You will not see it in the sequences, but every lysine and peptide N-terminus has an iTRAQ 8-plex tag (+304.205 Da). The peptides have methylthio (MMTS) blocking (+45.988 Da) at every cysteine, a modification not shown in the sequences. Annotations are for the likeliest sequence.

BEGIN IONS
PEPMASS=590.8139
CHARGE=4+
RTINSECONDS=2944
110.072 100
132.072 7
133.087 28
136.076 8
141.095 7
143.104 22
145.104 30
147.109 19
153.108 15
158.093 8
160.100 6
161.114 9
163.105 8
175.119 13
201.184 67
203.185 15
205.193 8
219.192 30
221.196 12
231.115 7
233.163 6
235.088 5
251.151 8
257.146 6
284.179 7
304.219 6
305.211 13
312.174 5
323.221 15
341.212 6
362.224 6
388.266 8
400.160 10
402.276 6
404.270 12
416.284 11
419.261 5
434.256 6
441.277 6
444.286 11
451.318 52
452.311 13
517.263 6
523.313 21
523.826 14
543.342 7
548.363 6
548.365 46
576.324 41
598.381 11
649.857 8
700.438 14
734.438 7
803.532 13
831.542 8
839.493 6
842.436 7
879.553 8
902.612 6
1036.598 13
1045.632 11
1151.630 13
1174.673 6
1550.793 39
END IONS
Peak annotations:
| m/z | ion |
|---|---|
| 110.072 | H immonium |
| 305.211 | whole tag |
| 400.160 | int(DFH) |
| 451.318 | y1+ |
| 548.365 | y2+ |
| 576.324 | b7++ |
| 649.857 | b8++ |
| 1036.598 | b6+ |
| 1151.630 | b7+ |
| 1550.793 | b10+ |
Ranked matches:
* RVFITDDFHDMMPK (0.90)
PTMs: only the fixed ones
Precursor error: -0.6 ppm
Cleavages seen: 6 of 13
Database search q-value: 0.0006
From protein: Endoplasmin (HSP90B1, P14625)
Position in protein: 415-428
Taxon: Homo sapiens
Precursor neutral mass: 2359.226 Da

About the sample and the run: Taxon: Homo sapiens. Digestion was done with trypsin. Spectrometer: TripleTOF 5600.